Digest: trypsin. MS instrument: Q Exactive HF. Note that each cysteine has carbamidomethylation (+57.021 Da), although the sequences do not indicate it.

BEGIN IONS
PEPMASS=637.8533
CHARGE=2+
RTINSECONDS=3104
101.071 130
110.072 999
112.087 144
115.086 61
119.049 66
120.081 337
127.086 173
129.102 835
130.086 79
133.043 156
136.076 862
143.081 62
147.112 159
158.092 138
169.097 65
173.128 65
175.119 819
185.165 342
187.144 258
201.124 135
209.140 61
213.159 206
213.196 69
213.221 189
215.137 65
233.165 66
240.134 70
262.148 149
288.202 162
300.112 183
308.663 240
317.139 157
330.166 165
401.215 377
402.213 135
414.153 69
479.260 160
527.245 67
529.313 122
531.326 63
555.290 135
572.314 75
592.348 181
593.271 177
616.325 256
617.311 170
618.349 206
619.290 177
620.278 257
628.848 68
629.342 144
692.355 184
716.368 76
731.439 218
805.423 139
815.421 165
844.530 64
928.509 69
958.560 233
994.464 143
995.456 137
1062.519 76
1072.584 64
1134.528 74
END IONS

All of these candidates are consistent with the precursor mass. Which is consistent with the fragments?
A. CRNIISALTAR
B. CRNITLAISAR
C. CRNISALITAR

Answer: A, CRNIISALTAR. Per candidate, the matched b and y ions number 9 for A, 5 for B and 7 for C.

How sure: firm
Assignments:
112.087	imm R-NH3
133.043	a1
158.092	y1-NH3
175.119	y1
300.112	b2-NH3
317.139	b2
414.153	b3-NH3
527.245	b4-NH3
531.326	y5
618.349	y6
628.848	parent-H2O^2+
629.342	parent-NH3^2+
731.439	y7
815.421	b7
844.530	y8
928.509	b8
958.560	y9